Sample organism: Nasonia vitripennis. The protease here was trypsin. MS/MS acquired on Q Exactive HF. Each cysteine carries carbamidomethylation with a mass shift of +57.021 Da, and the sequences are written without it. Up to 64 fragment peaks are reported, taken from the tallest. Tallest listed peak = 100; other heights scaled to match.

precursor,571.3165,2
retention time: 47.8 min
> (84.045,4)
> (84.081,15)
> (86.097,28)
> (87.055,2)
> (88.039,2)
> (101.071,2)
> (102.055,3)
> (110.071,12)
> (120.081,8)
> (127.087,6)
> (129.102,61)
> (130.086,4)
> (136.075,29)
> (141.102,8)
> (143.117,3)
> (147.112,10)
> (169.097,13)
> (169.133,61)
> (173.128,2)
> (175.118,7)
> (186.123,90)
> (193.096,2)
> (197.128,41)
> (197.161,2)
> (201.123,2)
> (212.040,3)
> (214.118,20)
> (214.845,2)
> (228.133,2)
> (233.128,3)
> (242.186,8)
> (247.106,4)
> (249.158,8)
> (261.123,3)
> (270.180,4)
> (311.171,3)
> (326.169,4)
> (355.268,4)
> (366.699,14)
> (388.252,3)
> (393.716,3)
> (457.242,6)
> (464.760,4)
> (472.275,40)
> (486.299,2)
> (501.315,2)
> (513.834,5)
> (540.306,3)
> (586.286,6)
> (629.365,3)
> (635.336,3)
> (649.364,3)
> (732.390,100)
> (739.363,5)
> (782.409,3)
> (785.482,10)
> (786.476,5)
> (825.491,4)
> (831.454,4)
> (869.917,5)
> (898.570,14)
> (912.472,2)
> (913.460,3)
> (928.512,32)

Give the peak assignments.
732.39: y6, 186.12: a2, 169.13: internal VP-CO, 129.10: y1-H2O, 197.13: internal VP, 472.28: y4, 928.51: y8, 136.08: Y immonium, 214.12: b2, 84.08: K-NH3 immonium, 366.70: y6(2+), 147.11: y1, 586.29: internal PYPVE, 457.24: internal PVPY, 84.05: E-H2O immonium, 464.76: y8(2+), 130.09: y1-NH3, 831.45: y7, 326.17: internal PVE, 635.34: y5, 261.12: internal PY, 102.06: E immonium, 311.17: b3, 233.13: internal PY-CO, 87.06: a1

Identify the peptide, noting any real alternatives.
NVPVPYPVEK
Probability correct: 0.99
Not ruled out: none close

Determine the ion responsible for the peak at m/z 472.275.
m/z 472.275 = y4; the last 4 residues (PVEK), charge 1+.

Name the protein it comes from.
Uncharacterized protein (100120344, A0A7M6UMG7), residues 96 to 105.